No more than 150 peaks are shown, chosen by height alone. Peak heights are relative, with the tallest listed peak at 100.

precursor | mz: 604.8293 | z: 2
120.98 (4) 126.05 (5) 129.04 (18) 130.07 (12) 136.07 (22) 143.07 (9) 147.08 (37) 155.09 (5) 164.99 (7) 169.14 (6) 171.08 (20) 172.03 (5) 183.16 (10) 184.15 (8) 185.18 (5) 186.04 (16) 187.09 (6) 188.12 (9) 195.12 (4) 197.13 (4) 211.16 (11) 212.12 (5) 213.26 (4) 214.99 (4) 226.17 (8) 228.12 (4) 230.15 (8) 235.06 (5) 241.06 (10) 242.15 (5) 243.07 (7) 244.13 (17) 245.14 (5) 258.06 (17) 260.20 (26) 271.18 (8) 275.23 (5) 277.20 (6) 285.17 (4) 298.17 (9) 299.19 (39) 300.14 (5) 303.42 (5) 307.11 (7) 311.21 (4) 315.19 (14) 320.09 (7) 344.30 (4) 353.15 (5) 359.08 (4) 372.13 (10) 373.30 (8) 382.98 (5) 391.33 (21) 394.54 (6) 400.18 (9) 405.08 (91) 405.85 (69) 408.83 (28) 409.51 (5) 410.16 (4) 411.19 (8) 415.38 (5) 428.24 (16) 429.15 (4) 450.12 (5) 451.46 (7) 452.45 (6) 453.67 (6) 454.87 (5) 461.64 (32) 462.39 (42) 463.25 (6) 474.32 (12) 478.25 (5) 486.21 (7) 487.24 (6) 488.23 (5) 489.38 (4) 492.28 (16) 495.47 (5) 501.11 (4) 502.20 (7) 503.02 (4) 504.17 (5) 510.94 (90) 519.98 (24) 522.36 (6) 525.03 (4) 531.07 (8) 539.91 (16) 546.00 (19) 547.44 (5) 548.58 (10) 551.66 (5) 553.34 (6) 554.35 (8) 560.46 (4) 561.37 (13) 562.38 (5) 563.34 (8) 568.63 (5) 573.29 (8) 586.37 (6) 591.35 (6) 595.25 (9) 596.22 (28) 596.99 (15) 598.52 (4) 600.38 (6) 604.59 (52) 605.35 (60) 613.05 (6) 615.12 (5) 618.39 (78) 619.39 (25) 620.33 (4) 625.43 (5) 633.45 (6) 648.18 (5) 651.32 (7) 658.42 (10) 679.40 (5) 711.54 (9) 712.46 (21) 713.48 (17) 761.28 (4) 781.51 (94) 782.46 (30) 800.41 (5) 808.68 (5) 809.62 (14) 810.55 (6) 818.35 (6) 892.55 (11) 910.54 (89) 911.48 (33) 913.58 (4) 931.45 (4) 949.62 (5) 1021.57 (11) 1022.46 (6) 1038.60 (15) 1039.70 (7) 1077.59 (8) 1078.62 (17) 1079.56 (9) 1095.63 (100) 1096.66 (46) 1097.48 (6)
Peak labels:
147.08: y1 +K
260.20: y2 +L
373.30: y3 +I
474.32: y4 +T
561.37: y5 +S
618.39: y6 +G
781.51: y7 +Y
391.33: y7++
910.54: y8 +E
1038.60: y9 +Q
519.98: y9++
1095.63: y10 +G
548.58: y10++
171.08: b2 +IG
299.19: b3 +Q
428.24: b4 +E
591.35: b5 +Y
129.04: y1-H2O
600.38: y6-H2O
1021.57: y9-NH3
1077.59: y10-H2O
410.16: b4-H2O
411.19: b4-NH3
573.29: b5-H2O
818.35: b8-H2O
931.45: b9-H2O
143.07: a2
271.18: a3
400.18: a4
563.34: a5
136.07: imm(Y)
429.15: b4 M+1
562.38: y5 M+1
619.39: y6 M+1
782.46: y7 M+1
911.48: y8 M+1
1022.46: y9-NH3 M+1
1039.70: y9 M+1
1096.66: y10 M+1
Best match: IGQEYGSTILK
How sure: 99%
Modified residues: none; Elemental formula: C54H89N13O18; Calculated monoisotopic mass: 1207.6449 Da; Error: -0.7 ppm; Explained intensity: 42%; Protein: Peptidase C45 acyl-coenzyme A:6-aminopenicillanic acid acyl-transferase (Ccel_3232, B8I0W6); Neutral mass: 1207.644 Da; Residues the ladder does not order: none

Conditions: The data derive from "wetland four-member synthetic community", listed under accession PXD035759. Sample conditions: organism: Ruminiclostridium cellulolyticum + Desulfovibrio vulgaris + Methanospirillum hungatei + Methanosaeta concilii; strain: H10 + Hildenborough + JF-1 + GP6; material: cells (quad-culture cell pellet); medium: modified VM medium with 10 g/L cellulose. Protease used: trypsin. Instrument: LTQ Orbitrap Elite (fragmentation by HCD). Fragments were measured at unit resolution, so match them within 0.5 m/z.